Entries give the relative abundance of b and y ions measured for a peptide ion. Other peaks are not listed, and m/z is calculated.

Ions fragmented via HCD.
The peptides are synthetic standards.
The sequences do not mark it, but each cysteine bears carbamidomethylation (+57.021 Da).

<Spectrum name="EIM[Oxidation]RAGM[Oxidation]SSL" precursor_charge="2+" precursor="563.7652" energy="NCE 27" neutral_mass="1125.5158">
<MZ>132.10 219.13 243.13 306.17 390.17 411.19 442.70 453.20 454.70 498.22 499.24 510.22 546.27 581.26 617.31 674.33 737.36 821.36 884.40 908.40 995.43</MZ>
<rel_int>46.8 92.4 27.9 46.8 7.6 17.7 7.6 10.1 24.0 26.6 5.1 13.9 40.5 10.1 27.9 15.2 48.1 62.0 100.0 44.3 36.7</rel_int>
<label>"y1" "y2" "b2" "y3" "b3" "b7++" "y8++" "y4" "b8++" "b9++" "y9++" "y5" "b4" "y6" "b5" "b6" "y7" "b7" "y8" "b8" "b9"</label>
</Spectrum>

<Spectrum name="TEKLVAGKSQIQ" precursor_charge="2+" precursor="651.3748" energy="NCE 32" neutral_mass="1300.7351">
<MZ>147.08 231.10 260.16 359.19 388.22 472.28 475.25 521.80 536.33 571.34 578.34 603.35 642.38 660.37 699.40 731.40 827.50 830.47 943.56 1042.59 1071.65 1155.67</MZ>
<rel_int>47.0 27.0 26.0 30.0 4.0 94.0 9.0 7.0 44.0 48.0 9.0 12.0 23.0 59.0 5.0 100.0 9.0 98.0 58.0 16.0 16.0 12.0</rel_int>
<label>"y1" "b2" "y2" "b3" "y3" "b4" "y4" "b10++" "y10++" "b5" "b11++" "y5" "b6" "y6" "b7" "y7" "b8" "y8" "y9" "b10" "y10" "b11"</label>
</Spectrum>

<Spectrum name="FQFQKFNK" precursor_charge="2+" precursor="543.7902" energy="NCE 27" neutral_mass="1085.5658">
<MZ>147.11 261.16 276.13 406.23 408.22 423.20 470.26 536.32 664.38 679.36 811.45 826.42 939.50 940.47</MZ>
<rel_int>12.0 9.0 77.0 8.0 11.0 6.0 20.0 11.0 15.0 2.0 100.0 5.0 4.0 9.0</rel_int>
<label>"y1" "y2" "b2" "y6++" "y3" "b3" "y7++" "y4" "y5" "b5" "y6" "b6" "y7" "b7"</label>
</Spectrum>

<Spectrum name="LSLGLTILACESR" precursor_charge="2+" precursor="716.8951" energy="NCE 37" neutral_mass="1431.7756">
<MZ>175.12 201.12 262.15 314.21 371.23 391.19 551.22 622.26 735.35 848.43 949.48 1062.56 1119.58 1232.67 1319.70</MZ>
<rel_int>19.0 41.0 29.0 2.0 14.0 7.0 18.0 50.0 74.0 54.0 100.0 20.0 59.0 13.0 4.0</rel_int>
<label>"y1" "b2" "y2" "b3" "b4" "y3" "y4" "y5" "y6" "y7" "y8" "y9" "y10" "y11" "y12"</label>
</Spectrum>

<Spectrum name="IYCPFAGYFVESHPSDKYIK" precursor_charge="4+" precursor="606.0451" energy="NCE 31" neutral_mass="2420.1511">
<MZ>147.11 260.20 277.15 425.74 437.19 494.27 537.78 538.27 551.36 602.30 651.84 681.31 725.37 806.90 809.37 835.41 850.47 870.93 944.47 992.99 1074.56</MZ>
<rel_int>39.5 10.5 10.5 7.9 31.6 7.9 23.7 7.9 10.5 44.7 89.5 23.7 100.0 7.9 31.6 50.0 79.0 21.1 7.9 7.9 21.1</rel_int>
<label>"y1" "y2" "b2" "y7++" "b3" "y8++" "y9++" "y13+++" "y4" "y10++" "y11++" "b5" "y12++" "y13++" "b7" "y14++" "y7" "y15++" "y16++" "y17++" "y9"</label>
</Spectrum>

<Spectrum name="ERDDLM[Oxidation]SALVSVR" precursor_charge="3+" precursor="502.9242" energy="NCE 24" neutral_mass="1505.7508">
<MZ>175.12 230.65 274.19 287.19 315.15 361.22 366.22 388.67 432.18 439.74 460.29 467.70 516.20 524.24 573.37 629.29 644.41 731.44 776.32 863.36 934.39 1047.48</MZ>
<rel_int>4.0 3.0 3.0 6.0 2.0 37.0 2.0 20.0 19.0 4.0 79.0 12.0 11.0 5.0 100.0 35.0 13.0 38.0 11.0 11.0 22.0 7.0</rel_int>
<label>"y1" "y4++" "y2" "y5++" "b5++" "y3" "y7++" "b6++" "b7++" "y8++" "y4" "b8++" "b4" "b9++" "y5" "b5" "y6" "y7" "b6" "b7" "b8" "b9"</label>
</Spectrum>